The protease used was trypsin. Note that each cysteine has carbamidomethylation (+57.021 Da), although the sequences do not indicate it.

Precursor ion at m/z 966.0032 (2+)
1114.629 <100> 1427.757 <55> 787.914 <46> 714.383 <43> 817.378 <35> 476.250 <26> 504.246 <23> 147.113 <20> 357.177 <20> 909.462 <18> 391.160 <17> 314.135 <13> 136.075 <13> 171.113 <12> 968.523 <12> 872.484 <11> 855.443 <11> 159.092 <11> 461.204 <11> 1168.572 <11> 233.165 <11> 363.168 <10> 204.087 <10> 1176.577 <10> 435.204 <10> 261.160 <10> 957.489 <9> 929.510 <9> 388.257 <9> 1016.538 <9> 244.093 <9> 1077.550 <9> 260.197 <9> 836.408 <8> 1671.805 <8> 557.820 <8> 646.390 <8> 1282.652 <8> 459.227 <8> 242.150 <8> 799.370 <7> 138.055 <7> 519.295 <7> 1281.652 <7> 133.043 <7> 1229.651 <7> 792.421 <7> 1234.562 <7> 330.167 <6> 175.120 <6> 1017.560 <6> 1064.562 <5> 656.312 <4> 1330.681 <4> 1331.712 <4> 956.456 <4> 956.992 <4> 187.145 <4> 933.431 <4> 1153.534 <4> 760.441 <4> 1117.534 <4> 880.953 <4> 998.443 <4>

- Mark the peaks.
  y1: 147.11
b2: 171.11
b3: 242.15
int(GAD): 244.09
y2: 260.20
int(PTD): 314.14
b4: 357.18
y4: 388.26
int(GADF): 391.16
int(DFPT): 461.20
a5: 476.25
b5: 504.25
y5: 519.30
y10++: 557.82
y13++: 714.38
y7: 760.44
y14++: 787.91
b8-H2O: 799.37
b8: 817.38
b16++: 836.41
y16++: 880.95
y17++: 909.46
parent-H2O++: 956.99
parent-NH3++: 957.49
y10: 1114.63
y11: 1229.65
y13: 1427.76
b16: 1671.81

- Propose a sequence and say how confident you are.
  IGADFPTDPKEQLMGAIK
How sure: near certain, 99%

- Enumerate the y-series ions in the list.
  y1, y2, y4, y5, y7, y10, y11, y13, y14, y16 and y17.